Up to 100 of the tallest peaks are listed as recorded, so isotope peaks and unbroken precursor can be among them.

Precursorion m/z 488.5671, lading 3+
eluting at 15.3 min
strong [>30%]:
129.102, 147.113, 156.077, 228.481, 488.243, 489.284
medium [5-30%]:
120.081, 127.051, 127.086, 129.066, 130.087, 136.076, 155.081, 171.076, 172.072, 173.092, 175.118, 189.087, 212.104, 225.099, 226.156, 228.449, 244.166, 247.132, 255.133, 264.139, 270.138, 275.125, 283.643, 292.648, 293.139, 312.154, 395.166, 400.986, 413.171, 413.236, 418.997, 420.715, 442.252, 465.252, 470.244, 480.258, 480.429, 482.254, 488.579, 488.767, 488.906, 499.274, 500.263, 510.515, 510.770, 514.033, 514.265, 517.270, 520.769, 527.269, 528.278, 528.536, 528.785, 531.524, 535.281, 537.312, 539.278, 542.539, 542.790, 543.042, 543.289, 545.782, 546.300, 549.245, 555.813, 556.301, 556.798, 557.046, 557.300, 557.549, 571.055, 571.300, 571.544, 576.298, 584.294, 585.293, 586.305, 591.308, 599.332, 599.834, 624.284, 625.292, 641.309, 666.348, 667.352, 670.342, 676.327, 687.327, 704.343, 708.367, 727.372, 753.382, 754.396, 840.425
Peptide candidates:
#1 HSSTPNSSEFSRK: 99%
Elemental formula: C60H94N20O23
Mass error: -0.4 ppm
Matched intensity: 21%
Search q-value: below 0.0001
Source protein: Protein SREK1IP1 (SREK1IP1, Q8N9Q2)
Position in protein: 143-155
Organism: Homo sapiens
Order not fixed by the main ion series: H1-S2, S3-T4, P5-N6, F10-R12
Fragment assignments: 120.081 [Imm-F] | 129.102 [y1-18] | 130.087 [y1-17] | 147.113 [y1] | 225.099 [b2] | 395.166 [b4-18] | 413.171 [b4] | 420.715 [y7(2+)] | 537.312 [y4] | 624.284 [b6] | 666.348 [y5] | 667.352 [y5 M+1] | 753.382 [y6] | 840.425 [y7]

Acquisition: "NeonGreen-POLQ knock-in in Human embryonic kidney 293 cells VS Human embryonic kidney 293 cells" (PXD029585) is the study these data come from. The sample was obtained from Homo sapiens. The sample: strain: HEK-293T; material: nuclear extract; extract: mNeonGreen-Trap immunoprecipitation. Proteins were digested with trypsin. Acquisition: HCD on Orbitrap Exploris 480.